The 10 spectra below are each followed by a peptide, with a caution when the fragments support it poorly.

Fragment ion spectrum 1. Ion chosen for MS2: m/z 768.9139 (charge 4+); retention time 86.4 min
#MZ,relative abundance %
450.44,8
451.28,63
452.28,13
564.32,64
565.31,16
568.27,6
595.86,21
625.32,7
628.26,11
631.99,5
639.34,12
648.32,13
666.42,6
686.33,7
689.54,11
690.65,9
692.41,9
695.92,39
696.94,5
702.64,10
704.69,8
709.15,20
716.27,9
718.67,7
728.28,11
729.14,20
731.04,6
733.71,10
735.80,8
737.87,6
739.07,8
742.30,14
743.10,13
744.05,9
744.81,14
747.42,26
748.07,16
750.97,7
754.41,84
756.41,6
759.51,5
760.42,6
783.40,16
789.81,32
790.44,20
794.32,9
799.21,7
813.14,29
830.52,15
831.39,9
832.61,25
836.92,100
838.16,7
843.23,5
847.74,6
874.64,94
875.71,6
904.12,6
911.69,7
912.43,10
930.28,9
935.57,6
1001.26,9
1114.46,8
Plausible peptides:
1) [+304.2071]-VSNGAGTMSVSLVADENPFAQGALK[+304.2071] as its M+1 isotope (90%)
Ion assignments: 451.28 (y_1); 452.28 (y_1 isotope); 564.32 (y_2); 565.31 (y_2 isotope); 568.27 (y_8^2+); 625.32 (y_9^2+); 692.41 (y_4); 695.92 (b_12-18^2+); 716.27 (b_5-17); 747.42 (y_11^2+); 754.41 (b_13^2+); 783.40 (y_12^2+); 789.81 (b_14^2+); 790.44 (b_6); 832.61 (y_13^2+); 912.43 (b_16^2+)

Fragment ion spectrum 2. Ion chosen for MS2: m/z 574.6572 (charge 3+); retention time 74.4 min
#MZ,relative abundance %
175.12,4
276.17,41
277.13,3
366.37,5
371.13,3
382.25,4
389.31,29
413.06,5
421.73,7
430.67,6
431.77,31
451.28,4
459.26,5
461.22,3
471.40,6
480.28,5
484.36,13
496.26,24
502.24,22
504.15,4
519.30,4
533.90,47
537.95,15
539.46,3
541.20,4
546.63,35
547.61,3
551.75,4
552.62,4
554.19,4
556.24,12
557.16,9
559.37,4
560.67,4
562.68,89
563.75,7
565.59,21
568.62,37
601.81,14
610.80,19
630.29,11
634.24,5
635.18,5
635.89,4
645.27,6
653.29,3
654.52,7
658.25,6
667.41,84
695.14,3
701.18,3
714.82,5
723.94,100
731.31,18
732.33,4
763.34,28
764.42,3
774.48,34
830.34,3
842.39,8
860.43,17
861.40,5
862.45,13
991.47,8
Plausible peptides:
1) [+304.2071]-TIN[+0.9840]EVETQILTR (95%)
Ion assignments: 175.12 (y_1); 276.17 (y_2); 366.37 (y_6^2+); 389.31 (y_3); 430.67 (y_7^2+); 431.77 (b_5^2+); 480.28 (y_8^2+); 484.36 (y_4-18); 496.26 (b_6^2+); 502.24 (y_4); 519.30 (b_2); 537.95 (b_7-18^2+); 546.63 (b_7^2+); 568.62 (parent-18^3+); 601.81 (b_8-18^2+); 610.80 (b_8^2+); 630.29 (y_5); 634.24 (b_3); 667.41 (b_9^2+); 723.94 (b_10^2+); 731.31 (y_6); 732.33 (y_6 isotope); 763.34 (b_4); 764.42 (b_4 isotope); 774.48 (b_11^2+); 842.39 (y_7-18); 860.43 (y_7); 861.40 (y_7 isotope); 862.45 (b_5); 991.47 (b_6)

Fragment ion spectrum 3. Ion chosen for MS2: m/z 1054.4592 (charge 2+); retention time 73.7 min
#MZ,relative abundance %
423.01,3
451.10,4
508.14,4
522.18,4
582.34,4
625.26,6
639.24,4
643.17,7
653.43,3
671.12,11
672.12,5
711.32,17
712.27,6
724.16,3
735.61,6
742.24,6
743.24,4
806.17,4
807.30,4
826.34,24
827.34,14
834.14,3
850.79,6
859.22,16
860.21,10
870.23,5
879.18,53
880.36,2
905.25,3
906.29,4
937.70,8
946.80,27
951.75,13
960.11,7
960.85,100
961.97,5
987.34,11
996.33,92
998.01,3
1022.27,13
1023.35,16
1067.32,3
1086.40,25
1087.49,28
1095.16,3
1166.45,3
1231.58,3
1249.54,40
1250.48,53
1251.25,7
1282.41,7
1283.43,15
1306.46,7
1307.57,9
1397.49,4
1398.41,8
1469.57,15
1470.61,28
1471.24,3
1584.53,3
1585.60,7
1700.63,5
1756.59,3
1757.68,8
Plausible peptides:
1) [+304.2071]-GGYEDPYYGYDDGYAV (99%)
Ion assignments: 582.34 (b_3); 639.24 (y_6); 711.32 (b_4); 712.27 (b_4 isotope); 826.34 (b_5); 827.34 (b_5 isotope); 859.22 (y_8); 860.21 (y_8 isotope); 905.25 (b_6-18); 906.29 (b_6-17); 1022.27 (y_9); 1086.40 (b_7); 1231.58 (b_8-18); 1249.54 (b_8); 1282.41 (y_11); 1306.46 (b_9); 1397.49 (y_12); 1469.57 (b_10); 1584.53 (b_11); 1756.59 (b_13)

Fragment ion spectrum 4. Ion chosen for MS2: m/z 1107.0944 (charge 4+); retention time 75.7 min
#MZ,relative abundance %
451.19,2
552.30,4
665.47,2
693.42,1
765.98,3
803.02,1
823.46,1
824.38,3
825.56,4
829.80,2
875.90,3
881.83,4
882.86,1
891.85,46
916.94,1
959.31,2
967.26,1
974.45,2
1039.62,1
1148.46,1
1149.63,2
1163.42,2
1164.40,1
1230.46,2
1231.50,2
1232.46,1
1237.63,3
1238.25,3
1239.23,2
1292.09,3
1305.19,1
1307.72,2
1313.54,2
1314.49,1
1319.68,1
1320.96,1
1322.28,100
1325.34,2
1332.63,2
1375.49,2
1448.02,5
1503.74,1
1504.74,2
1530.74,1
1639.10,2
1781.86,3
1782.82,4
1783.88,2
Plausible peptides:
1) [+304.2071]-YGIGEPLESGPVTAC[+57.0215]N[+0.9840]PYK[+304.2071]PPGPPSTPEVSAITK[+304.2071] as its M+1 isotope (90%)
Ion assignments: 552.30 (y_2); 765.98 (y_12^2+); 824.38 (b_5); 825.56 (y_18^3+); 891.85 (y_15^2+); 1237.63 (y_18^2+); 1322.28 (b_19^2+); 1448.02 (b_22^2+); 1639.10 (b_26^2+); 1781.86 (y_15); 1782.82 (y_15 isotope)

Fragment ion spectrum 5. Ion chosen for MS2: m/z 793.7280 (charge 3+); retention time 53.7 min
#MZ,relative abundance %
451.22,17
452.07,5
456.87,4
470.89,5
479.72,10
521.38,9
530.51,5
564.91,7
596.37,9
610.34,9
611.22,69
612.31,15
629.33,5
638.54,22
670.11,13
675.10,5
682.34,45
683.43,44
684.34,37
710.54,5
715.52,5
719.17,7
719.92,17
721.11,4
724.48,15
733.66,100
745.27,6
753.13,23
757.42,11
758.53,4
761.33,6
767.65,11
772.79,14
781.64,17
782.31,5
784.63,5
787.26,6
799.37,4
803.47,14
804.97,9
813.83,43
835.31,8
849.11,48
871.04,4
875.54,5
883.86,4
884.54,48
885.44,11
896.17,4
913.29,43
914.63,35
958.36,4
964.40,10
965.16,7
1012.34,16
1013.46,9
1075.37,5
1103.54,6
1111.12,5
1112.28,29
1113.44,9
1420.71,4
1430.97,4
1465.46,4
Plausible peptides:
1) [+304.2071]-QTWHTTC[+57.0215]FVC[+57.0215]AAC[+57.0215]K[+304.2071] as its M+1 isotope (99%)
Ion assignments: 451.22 (y_1); 452.07 (y_1 isotope); 479.72 (b_5^2+); 610.34 (b_7^2+); 611.22 (y_2); 612.31 (y_2 isotope); 682.34 (y_3); 724.48 (b_9-18^2+); 733.66 (b_9^2+); 753.13 (y_4); 761.33 (y_10^2+); 787.26 (parent-18^3+); 813.83 (b_10^2+); 849.11 (b_11^2+); 884.54 (b_12^2+); 913.29 (y_5); 958.36 (b_5); 964.40 (b_13^2+ or y_13-18^2+); 1012.34 (y_6); 1013.46 (y_6 isotope); 1465.46 (b_9)

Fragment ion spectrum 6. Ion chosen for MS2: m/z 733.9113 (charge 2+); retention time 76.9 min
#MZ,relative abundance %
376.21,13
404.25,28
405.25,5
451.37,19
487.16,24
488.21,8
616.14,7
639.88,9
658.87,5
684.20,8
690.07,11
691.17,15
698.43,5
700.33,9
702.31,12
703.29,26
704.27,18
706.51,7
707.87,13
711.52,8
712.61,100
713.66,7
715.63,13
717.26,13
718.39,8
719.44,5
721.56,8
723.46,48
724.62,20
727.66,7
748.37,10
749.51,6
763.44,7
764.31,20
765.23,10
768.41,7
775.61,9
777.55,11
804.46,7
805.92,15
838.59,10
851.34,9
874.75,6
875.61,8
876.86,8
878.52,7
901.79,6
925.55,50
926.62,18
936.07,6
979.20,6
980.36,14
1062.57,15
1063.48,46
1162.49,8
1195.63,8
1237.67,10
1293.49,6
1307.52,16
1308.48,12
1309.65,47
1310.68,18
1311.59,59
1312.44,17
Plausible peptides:
1) [+304.2071]-VWLFETNPR as its M+1 isotope (60%)
Ion assignments: 376.21 (a_1); 404.25 (b_1); 405.25 (b_1 isotope); 487.16 (y_4); 488.21 (y_4 isotope); 616.14 (y_5); 703.29 (b_3); 763.44 (y_6); 1062.57 (y_8 or b_6-18)

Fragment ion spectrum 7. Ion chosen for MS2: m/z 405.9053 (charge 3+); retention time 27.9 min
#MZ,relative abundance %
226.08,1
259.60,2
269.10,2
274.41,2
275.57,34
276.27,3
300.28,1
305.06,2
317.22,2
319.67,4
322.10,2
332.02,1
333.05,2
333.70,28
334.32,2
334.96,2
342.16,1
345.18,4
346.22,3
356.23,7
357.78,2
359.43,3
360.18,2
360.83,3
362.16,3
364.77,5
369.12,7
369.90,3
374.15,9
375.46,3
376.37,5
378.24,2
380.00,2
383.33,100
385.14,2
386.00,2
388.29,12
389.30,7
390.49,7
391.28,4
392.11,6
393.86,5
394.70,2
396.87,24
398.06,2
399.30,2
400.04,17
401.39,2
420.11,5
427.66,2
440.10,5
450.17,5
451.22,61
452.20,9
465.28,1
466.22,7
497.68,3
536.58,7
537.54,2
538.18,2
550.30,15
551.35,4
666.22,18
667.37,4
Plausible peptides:
1) GRPEPEVK[+304.2071] (80%)
Ion assignments: 275.57 (y_2^2+); 333.70 (b_6^2+); 374.15 (b_7-18^2+); 383.33 (b_7^2+); 400.04 (parent-18^3+); 440.10 (b_4); 451.22 (y_1); 452.20 (y_1 isotope); 550.30 (y_2); 551.35 (y_2 isotope); 666.22 (b_6); 667.37 (b_6 isotope)

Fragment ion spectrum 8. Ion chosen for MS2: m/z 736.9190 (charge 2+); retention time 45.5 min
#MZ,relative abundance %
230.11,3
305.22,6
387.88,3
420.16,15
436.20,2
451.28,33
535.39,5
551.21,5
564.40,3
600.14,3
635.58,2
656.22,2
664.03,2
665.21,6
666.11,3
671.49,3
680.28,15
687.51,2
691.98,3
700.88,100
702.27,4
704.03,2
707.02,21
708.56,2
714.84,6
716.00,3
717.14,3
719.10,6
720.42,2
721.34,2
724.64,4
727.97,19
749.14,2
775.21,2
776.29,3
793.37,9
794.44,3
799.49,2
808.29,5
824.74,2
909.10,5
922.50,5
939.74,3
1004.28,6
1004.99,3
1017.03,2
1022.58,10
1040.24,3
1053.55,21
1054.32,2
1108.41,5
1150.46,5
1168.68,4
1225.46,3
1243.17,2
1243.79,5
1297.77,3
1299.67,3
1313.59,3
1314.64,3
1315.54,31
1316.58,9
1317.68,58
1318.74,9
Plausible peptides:
1) [+304.2071]-N[+0.9840]MEQTIK[+304.2071] (99%)
Ion assignments: 420.16 (b_1); 451.28 (y_1); 551.21 (b_2); 564.40 (y_2); 680.28 (b_3); 727.97 (parent-18^2+); 793.37 (y_4); 794.44 (y_4 isotope); 808.29 (b_4); 922.50 (y_5); 1022.58 (b_6); 1053.55 (y_6)

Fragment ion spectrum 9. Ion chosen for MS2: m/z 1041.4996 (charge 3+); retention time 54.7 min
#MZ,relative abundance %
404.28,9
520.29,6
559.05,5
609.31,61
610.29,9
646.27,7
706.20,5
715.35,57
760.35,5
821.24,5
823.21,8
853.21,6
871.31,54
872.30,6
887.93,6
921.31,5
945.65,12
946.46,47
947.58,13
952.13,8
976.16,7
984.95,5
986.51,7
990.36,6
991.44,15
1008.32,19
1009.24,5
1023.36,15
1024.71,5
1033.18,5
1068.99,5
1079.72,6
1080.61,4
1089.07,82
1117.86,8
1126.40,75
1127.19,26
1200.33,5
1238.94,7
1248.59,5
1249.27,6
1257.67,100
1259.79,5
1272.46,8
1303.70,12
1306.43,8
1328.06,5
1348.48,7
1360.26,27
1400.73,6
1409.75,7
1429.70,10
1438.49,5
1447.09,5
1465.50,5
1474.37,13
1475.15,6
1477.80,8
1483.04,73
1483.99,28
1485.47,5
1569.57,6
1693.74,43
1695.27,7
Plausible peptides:
1) [+304.2071]-VIENADGSEEETDTRDADFN[+0.9840]GTK[+304.2071] (99%)
Ion assignments: 404.28 (b_1); 609.31 (y_3); 610.29 (y_3 isotope); 646.27 (b_3); 715.35 (y_10^2+); 760.35 (b_4); 823.21 (y_12^2+); 871.31 (y_5); 872.30 (y_5 isotope); 887.93 (y_13^2+); 946.46 (b_6); 947.58 (b_6 isotope); 976.16 (b_15^2+); 1008.32 (y_15-18^2+ or y_15-17^2+); 1068.99 (b_17^2+); 1089.07 (y_17^2+); 1117.86 (b_18-18^2+ or b_18-17^2+); 1126.40 (b_18^2+); 1238.94 (y_20^2+); 1248.59 (b_20-18^2+); 1257.67 (b_20^2+); 1303.70 (y_21^2+); 1348.48 (b_10); 1360.26 (y_22^2+); 1429.70 (y_10); 1477.80 (b_11); 1693.74 (b_13)

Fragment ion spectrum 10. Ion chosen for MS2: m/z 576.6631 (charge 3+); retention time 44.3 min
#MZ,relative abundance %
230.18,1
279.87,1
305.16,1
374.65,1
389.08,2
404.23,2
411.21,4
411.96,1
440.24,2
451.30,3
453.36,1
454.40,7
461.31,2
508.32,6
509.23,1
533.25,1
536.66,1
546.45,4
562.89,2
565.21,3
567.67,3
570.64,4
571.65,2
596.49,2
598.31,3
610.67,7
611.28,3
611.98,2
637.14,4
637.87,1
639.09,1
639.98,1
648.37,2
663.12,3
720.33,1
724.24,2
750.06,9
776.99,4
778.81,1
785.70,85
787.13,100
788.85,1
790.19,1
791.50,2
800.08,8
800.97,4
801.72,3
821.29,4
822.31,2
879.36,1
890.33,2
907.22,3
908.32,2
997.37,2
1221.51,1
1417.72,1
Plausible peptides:
1) [+304.2071]-RPAFMPSEGK[+304.2071] (90%)
Ion assignments: 411.21 (y_5^2+); 451.30 (y_1); 454.40 (b_5^2+); 508.32 (y_2); 509.23 (y_2 isotope); 546.45 (b_7^2+); 570.64 (parent-18^3+); 610.67 (b_8^2+); 637.14 (y_3); 821.29 (y_5); 822.31 (y_5 isotope); 907.22 (b_5); 908.32 (b_5 isotope)

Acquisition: This one is from Homo sapiens. The protease here was trypsin. MS2 spectra: CID, acquired on Orbitrap Fusion Lumos. MS2 resolution: low (0.5 m/z tolerance).